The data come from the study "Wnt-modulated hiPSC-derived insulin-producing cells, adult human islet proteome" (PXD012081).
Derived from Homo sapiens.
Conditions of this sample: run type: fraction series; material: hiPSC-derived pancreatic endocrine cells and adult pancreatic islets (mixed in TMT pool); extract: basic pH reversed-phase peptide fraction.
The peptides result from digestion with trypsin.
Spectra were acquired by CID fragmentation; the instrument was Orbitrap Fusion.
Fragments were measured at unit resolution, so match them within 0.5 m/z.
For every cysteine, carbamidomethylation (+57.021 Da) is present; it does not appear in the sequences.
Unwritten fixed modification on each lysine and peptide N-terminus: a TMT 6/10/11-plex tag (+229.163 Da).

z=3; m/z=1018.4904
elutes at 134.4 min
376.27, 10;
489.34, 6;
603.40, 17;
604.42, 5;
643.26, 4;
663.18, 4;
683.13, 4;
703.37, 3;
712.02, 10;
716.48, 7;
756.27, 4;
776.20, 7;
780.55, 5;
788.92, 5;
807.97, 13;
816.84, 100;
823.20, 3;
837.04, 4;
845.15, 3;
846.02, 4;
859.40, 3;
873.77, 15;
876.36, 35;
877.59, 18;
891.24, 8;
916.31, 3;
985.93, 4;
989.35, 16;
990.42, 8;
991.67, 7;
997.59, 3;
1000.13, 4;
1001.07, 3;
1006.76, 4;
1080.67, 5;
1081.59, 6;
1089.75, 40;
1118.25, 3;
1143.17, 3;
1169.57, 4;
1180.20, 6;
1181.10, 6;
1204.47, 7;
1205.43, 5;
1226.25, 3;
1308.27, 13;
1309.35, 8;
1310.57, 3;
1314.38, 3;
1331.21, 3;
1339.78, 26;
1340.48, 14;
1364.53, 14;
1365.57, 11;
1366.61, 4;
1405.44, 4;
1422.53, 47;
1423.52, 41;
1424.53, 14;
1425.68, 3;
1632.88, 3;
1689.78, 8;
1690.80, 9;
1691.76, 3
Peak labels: 376.27 is y1 +K, 489.34 is y2 +L, 603.40 is y3 +N, 716.48 is y4 +I, 876.36 is y5 +C, 989.35 is y6 +I, 1204.47 is y8 +SQ, 1364.53 is y9 +C, 816.84 is y12^2 +PGI, 873.77 is y13^2 +N, 663.18 is b4, 776.20 is b5 +I, 891.24 is b6 +D, 1180.20 is b8 +EC, 1308.27 is b9 +Q, 1422.53 is b10 +N, 712.02 is b10^2, 788.92 is b12^2 +PG, 1689.78 is b13 +I, 845.15 is b13^2, 1089.75 is b17^2, 1169.57 is b18^2 +C, 1339.78 is b21^2 +INL, 859.40 is y5-NH3, 1405.44 is b10-NH3, 916.31 is b14-H2O^2, 604.42 is y3+i, 990.42 is y6+i, 1205.43 is y8+i, 1309.35 is b9+i, 1365.57 is y9+i, 1423.52 is b10+i, 1690.80 is b13+i
Proposed sequence: TCGDIDECQNPGICSQICINLK
Match probability: 99%
Elemental formula: C119[13C]8H211N33[15N]2O43S4 | Cleavages seen: 15 of 21 | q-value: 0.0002 | Protein match: Very low-density lipoprotein receptor (VLDLR, P98155) | Protein positions: 393-414 | Taxon: Homo sapiens | Observed mass: 3052.449 Da